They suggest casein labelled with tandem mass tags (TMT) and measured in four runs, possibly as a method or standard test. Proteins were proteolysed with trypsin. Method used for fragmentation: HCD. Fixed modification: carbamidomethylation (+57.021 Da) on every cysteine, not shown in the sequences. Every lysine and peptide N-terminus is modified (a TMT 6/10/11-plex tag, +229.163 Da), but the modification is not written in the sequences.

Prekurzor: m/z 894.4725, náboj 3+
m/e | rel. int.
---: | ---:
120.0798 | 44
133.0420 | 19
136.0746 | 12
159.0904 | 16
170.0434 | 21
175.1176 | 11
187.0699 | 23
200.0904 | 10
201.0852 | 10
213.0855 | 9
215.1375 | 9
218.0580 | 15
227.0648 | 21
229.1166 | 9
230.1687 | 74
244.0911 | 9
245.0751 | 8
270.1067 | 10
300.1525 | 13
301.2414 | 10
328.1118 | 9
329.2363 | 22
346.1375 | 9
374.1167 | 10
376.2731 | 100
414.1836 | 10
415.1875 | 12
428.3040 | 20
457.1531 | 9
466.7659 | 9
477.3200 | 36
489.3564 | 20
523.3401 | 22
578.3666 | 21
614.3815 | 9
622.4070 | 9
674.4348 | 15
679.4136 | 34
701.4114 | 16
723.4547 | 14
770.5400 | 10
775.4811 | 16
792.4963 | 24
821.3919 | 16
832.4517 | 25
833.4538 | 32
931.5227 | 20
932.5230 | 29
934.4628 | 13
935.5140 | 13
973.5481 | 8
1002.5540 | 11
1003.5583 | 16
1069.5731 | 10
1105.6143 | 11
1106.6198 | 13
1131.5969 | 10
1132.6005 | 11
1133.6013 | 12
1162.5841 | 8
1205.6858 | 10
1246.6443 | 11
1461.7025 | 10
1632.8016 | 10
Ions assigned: 376.27 [y1], 477.32 [y2], 578.37 [y3], 679.41 [y4], 792.50 [y5], 329.24 [b1], 428.30 [b2], 614.38 [b3], 701.41 [b4], 832.45 [b5], 931.52 [b6], 1002.55 [b7], 1131.60 [b8], 301.24 [a1], 300.15 [int VAE], 133.04 [imm C(cam)], 159.09 [imm W], 230.17 [whole tag], 1132.60 [b8 iso1], 1133.60 [b8 iso2]
Match: VVWSMVAENLEECIITTTK
Assignment confidence: 0.99
Modifications: only the fixed ones
Molecular formula: C113[13C]8H199N25[15N]2O36S2
Calculated mass: 2680.4222 Da
Share of listed intensity explained: 45%
Backbone bonds with an ion: 13 of 18
Order not shown by the fragments: N9-I14